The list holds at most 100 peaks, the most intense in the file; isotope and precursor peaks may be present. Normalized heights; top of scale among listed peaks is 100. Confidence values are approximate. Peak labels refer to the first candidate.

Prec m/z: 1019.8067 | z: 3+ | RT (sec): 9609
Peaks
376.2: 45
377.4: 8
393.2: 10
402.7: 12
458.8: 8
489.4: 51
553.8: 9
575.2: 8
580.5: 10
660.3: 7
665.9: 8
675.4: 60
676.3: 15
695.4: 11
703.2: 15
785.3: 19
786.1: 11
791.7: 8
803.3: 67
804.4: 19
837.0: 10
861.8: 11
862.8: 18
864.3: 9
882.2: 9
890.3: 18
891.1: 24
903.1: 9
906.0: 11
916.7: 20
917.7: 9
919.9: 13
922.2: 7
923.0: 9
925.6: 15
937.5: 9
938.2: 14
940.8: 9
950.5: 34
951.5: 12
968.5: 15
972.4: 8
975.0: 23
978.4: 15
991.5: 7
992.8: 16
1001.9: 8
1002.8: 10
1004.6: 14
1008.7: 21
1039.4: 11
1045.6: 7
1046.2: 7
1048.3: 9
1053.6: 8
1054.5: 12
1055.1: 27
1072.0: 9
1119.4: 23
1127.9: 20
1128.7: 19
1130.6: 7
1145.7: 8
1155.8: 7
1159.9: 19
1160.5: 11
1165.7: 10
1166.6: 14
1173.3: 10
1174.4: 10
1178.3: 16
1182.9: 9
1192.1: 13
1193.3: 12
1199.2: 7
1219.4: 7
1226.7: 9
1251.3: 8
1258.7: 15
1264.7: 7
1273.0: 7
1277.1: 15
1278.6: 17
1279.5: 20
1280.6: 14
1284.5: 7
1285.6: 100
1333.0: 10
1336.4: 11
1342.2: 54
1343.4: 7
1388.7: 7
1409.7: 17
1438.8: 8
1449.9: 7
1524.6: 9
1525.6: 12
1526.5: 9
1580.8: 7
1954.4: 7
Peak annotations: y1 +K(+229.16) = 376.2; y2 +L = 489.4; y3 +W = 675.4; y5 +IQ = 916.7; y6 +E = 1045.6; y8 +GG = 1159.9; y8²⁺ = 580.5; y10²⁺ +TE = 695.4; y14²⁺ = 890.3; y16²⁺ +GV = 968.5; y18²⁺ +GD = 1054.5; b7 = 803.3; b8 +F = 950.5; b12 = 1278.6; b13 +M = 1409.7; b14 +D = 1524.6; b15²⁺ +G = 791.7; b19²⁺ = 978.4; b23²⁺ = 1192.1; b7-H2O = 785.3; b22²⁺ or y19²⁺ = 1127.9; y1 isotope = 377.4; y3 isotope = 676.3; b7 isotope = 804.4; y5 isotope = 917.7; b8 isotope = 951.5
Likeliest peptide: DIGIC(+57.02)DEFGDGVMDGSTEGGEIQWLK(+229.16)
Estimated confidence: very high, 99%
Alternative assignments: none in contention
PTMs: carbamidomethylation on C5 and a TMT 6/10/11-plex tag on K26
Precursor mass error: +1.2 ppm
Matched intensity: 37%
Bond coverage: 15 of 25
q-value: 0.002
Protein match: Hect e3 ubiquitin (PAPYR_5914, A0ABQ8UIW6)
Location: 153-178
Neutral mass: 3056.398 Da

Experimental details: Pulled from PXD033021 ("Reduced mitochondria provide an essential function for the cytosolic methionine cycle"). The sample material stems from Paratrimastix pyriformis. Experimental condition: material: cells; tmt channels: differential centrifugation subcellular fractions (LOPIT). Proteolytic enzyme: trypsin. These are CID spectra acquired on Orbitrap Fusion. Fragments were measured at unit resolution, so match them within 0.5 m/z.